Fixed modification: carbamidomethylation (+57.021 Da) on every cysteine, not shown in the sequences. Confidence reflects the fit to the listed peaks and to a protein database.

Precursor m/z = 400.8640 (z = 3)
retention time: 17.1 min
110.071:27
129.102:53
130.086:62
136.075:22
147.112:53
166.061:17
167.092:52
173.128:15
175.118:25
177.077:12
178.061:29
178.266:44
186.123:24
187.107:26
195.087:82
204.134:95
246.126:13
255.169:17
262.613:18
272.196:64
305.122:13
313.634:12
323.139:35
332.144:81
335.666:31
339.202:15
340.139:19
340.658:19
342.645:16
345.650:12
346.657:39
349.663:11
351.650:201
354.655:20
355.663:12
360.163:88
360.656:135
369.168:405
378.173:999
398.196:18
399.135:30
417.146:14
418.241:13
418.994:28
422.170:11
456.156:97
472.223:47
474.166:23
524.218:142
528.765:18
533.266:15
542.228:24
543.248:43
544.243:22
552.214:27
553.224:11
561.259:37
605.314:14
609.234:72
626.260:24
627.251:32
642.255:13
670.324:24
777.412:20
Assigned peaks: 175.12: y1, 418.24: y3, 533.27: y4, 670.32: y5, 335.67: y5^2, 472.22: y7^2, 528.77: y8^2, 110.07: imm. H
Best match: GSICLHDKDR (very likely, 90%)
Mods: only the fixed ones
Molecular formula: C48H81N17O17S
Precursor error: -1.3 ppm
Share of listed intensity explained: 5%
Bonds covered: 6 of 9
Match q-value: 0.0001
From protein: Acyl-coenzyme A thioesterase MBLAC2 (MBLAC2, A0A096N277)

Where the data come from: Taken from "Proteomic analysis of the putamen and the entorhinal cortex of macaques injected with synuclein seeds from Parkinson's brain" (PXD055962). Sample conditions: organism: Papio (baboon). Cleaved with trypsin. Spectra from Orbitrap Fusion Lumos, fragmentation method HCD.